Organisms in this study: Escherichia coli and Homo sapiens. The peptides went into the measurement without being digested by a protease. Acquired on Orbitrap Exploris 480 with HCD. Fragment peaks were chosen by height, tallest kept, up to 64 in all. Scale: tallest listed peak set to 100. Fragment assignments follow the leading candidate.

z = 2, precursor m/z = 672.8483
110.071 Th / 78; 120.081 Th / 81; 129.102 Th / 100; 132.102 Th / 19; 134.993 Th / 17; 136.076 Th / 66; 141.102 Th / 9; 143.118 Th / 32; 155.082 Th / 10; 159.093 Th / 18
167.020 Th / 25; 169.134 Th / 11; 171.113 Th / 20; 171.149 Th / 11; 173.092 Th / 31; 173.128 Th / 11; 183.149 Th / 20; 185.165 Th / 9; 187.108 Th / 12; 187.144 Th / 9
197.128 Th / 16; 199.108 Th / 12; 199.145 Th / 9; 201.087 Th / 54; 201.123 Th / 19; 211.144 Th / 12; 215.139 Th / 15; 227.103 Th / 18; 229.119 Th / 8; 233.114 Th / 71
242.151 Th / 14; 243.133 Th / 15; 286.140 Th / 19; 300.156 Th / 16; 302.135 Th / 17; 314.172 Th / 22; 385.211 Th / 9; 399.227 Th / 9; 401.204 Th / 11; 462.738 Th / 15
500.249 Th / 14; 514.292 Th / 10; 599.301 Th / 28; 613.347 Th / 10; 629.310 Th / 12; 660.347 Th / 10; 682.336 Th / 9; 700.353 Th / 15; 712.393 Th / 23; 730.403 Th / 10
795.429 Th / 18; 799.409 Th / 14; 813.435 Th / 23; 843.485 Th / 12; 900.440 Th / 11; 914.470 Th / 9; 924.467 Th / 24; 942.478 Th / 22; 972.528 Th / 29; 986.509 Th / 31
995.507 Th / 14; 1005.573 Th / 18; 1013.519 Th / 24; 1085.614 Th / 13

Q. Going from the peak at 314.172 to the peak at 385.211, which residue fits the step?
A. Observed 71.039, residue mass 71.037, matched to alanine (A).

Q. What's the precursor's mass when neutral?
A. 1343.682 Da, i.e. (m/z − 1.00728) × 2.

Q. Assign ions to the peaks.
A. 233.114 is y2; 201.087 is b2; 314.172 is b3; 385.211 is b4; 599.301 is b6; 712.393 is b7; 813.435 is b8; 942.478 is b9; 1013.519 is b10; 795.429 is b8-18; 924.467 is b9-18; 995.507 is b10-18; 173.092 is a2; 286.140 is int(ADV); 300.156 is int(LAD); 302.135 is int(TEA); 399.227 is int(LADV); 401.204 is int(TEAV)

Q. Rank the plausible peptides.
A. AELADVLTEAVVD
Confidence: almost certain

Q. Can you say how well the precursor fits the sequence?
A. By calculation the m/z is 672.8483, which means an error of 0.0 ppm.

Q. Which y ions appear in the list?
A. y2.

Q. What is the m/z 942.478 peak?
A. The peak at m/z 942.478 belongs to b9, i.e. the first 9 residues (AELADVLTE), charge 1+.